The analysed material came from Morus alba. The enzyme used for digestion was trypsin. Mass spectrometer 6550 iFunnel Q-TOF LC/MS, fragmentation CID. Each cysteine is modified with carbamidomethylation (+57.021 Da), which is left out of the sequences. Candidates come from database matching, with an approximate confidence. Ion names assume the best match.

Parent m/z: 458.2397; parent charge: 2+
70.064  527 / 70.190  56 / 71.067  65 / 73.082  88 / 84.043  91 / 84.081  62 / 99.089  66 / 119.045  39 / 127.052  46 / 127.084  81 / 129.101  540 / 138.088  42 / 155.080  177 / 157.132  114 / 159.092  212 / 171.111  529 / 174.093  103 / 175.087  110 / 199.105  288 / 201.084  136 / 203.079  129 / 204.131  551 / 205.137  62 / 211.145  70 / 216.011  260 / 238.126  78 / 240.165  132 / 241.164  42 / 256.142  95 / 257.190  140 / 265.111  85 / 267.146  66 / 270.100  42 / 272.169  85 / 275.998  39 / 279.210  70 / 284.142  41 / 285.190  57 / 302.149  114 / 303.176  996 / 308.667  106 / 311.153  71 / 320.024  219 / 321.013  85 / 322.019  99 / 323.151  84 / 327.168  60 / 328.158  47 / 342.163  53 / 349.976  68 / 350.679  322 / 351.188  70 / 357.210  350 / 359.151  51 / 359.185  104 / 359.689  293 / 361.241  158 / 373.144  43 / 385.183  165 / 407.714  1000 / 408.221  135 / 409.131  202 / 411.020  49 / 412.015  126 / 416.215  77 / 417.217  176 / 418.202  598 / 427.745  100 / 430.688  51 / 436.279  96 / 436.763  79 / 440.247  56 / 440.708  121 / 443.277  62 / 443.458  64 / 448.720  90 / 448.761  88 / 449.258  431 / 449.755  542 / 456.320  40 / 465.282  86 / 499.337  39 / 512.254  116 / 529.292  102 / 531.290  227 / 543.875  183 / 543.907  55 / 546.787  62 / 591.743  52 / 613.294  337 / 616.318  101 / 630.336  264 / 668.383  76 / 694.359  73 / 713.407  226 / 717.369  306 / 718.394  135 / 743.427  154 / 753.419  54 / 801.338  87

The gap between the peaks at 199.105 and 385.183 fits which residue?
Observed 186.078, residue mass 186.079, matched to tryptophan (W).

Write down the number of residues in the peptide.
The peptide is 7 residues long.

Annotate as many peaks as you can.
| m/z | ion |
|---|---|
| 303.176 | y2 |
| 418.202 | y3 |
| 531.290 | y4 |
| 717.369 | y5 |
| 359.185 | y5^2 |
| 407.714 | y6^2 |
| 199.105 | b2 |
| 385.183 | b3 |
| 613.294 | b5 |
| 350.679 | y5-17^2 |
| 171.111 | a2 |
| 70.064 | imm(P) |
| 84.043 | imm(Q-17) |
| 159.092 | imm(W) |
| 71.067 | imm(P)+i |

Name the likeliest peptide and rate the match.
* TPWLDQR | very likely, 95%

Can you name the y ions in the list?
y2, y3, y4, y5 and y6.

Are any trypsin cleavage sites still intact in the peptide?
Zero.

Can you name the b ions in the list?
b2, b3 and b5.